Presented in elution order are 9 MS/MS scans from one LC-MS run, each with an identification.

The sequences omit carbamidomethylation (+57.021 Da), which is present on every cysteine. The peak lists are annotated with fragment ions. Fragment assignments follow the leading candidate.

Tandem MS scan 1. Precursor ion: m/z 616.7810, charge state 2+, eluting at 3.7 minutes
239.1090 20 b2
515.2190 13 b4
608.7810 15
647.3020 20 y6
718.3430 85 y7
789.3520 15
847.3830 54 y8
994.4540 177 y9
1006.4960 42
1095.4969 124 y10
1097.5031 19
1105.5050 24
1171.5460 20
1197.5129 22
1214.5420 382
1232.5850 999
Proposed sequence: HTFEASNAAER
Probability: 0.99
Close rivals: none in contention

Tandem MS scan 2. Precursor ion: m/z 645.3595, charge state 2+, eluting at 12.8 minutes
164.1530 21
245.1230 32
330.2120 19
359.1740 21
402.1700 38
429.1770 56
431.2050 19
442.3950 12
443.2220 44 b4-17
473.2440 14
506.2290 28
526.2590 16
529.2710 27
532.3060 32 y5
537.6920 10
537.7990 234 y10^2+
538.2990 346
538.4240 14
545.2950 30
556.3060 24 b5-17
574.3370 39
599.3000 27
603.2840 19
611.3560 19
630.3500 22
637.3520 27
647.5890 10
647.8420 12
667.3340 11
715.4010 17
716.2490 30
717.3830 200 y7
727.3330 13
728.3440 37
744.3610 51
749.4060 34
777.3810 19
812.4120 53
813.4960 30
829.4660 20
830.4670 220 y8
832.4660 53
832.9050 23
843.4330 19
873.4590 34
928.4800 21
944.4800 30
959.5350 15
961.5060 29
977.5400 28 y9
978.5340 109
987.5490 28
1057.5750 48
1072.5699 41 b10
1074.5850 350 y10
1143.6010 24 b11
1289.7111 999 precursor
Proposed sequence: SKPFIANNSLAK
Probability: 0.99
Close rivals: none in contention

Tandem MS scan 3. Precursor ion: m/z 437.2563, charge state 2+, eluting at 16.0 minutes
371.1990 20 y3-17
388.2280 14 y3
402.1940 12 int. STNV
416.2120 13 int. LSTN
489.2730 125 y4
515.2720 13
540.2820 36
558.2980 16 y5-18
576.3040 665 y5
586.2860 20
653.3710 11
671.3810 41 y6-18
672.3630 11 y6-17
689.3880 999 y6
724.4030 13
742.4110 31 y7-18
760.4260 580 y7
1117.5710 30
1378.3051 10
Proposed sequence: LALSTNVR
Probability: 0.99
Close rivals: none in contention

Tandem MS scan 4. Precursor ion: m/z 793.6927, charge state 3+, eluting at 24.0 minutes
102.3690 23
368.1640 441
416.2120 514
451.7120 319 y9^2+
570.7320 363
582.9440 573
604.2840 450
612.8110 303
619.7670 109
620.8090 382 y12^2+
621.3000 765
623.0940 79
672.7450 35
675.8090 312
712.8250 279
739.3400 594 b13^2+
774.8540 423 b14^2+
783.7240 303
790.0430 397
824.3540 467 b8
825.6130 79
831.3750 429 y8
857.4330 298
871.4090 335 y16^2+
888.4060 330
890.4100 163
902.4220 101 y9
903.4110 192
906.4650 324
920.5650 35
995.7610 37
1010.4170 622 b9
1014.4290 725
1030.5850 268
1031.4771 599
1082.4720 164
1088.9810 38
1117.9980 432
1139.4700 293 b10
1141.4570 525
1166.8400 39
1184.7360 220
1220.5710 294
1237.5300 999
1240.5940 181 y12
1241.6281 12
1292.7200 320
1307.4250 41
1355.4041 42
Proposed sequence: ITHNDGADWEPLQAPQADSEGK
Probability: 0.90
Close rivals: none in contention

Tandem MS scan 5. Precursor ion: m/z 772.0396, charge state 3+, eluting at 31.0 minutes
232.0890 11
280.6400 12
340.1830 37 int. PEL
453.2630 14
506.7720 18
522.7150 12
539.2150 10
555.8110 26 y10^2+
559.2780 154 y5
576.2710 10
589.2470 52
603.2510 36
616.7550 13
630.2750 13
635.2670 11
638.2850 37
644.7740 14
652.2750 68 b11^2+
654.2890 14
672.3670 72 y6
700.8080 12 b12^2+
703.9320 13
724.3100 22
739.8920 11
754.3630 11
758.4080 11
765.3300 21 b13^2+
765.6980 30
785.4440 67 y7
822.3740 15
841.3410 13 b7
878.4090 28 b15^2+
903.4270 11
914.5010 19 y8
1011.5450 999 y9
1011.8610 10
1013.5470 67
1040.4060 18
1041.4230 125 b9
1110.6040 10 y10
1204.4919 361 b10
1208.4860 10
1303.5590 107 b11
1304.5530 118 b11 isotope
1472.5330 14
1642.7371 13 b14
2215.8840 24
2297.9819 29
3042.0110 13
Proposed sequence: VLDHCESAEYVPELLPEGTR
Probability: 0.90
Close rivals: none in contention

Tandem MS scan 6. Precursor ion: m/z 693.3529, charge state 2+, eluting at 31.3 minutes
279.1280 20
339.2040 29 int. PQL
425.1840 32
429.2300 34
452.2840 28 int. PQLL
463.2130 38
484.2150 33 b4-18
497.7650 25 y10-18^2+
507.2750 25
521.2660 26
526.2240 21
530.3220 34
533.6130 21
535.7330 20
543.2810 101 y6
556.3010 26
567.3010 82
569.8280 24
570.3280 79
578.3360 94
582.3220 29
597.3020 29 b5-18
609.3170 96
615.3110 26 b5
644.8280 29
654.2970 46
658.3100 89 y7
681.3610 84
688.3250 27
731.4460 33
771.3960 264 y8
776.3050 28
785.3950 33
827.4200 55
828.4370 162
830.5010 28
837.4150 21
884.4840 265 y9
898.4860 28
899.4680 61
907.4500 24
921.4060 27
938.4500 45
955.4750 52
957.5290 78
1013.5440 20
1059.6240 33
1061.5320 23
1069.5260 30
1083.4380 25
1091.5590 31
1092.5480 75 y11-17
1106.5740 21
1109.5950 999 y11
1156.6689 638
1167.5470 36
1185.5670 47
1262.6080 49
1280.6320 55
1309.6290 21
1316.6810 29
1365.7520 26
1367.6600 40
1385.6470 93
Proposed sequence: EFPQLLDPNGGAK
Probability: 0.90
Close rivals: none in contention

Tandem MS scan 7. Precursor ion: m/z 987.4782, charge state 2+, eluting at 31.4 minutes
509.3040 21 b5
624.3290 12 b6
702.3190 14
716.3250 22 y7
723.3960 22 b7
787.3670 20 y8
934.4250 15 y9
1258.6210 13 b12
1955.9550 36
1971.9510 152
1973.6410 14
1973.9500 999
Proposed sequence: APQIVDVESTFAGPNADSR
Probability: 0.90
Close rivals: none in contention

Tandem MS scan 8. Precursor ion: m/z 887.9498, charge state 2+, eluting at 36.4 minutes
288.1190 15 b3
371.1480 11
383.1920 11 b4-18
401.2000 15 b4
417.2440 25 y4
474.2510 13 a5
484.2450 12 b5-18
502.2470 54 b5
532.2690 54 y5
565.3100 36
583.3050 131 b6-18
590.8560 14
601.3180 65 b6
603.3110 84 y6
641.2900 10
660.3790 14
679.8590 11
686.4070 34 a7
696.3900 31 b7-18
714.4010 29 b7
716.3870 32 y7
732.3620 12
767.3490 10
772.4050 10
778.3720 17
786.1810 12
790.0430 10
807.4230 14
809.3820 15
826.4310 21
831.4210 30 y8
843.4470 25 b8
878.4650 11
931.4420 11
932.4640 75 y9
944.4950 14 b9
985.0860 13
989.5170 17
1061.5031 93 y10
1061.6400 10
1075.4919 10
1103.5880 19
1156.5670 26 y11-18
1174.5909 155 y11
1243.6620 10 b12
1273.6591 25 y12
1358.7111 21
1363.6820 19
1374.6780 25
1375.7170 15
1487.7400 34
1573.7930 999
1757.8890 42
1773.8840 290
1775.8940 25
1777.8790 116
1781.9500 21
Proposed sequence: ADTITVLETDLADAQAK
Probability: 0.99
Close rivals: none in contention

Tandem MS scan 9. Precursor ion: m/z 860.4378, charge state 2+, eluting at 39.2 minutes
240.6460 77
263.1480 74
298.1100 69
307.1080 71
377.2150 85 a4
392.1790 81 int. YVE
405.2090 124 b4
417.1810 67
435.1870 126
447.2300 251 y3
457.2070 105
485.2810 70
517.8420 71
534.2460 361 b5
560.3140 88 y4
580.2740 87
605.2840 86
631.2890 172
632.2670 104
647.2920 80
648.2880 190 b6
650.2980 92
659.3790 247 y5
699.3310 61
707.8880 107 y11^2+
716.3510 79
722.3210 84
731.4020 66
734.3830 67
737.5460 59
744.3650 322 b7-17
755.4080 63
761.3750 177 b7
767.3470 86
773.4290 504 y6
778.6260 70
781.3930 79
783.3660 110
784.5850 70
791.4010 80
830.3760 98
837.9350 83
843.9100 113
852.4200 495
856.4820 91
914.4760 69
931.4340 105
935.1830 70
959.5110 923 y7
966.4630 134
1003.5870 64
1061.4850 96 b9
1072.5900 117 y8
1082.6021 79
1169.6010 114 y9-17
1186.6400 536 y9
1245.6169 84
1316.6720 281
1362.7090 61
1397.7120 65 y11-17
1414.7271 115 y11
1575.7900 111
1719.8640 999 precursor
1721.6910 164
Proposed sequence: AAYVENIWNVINWK
Probability: 0.99
Close rivals: none in contention

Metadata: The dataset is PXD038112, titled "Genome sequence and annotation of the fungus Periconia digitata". The sample was sourced from Periconia digitata. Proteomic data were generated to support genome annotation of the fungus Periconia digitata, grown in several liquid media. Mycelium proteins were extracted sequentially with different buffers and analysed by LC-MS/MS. Sample details: strain: Y3 (CNCM I-4278); material: mycelium. Proteins were digested with trypsin. Mass spectrometer: timsTOF Pro.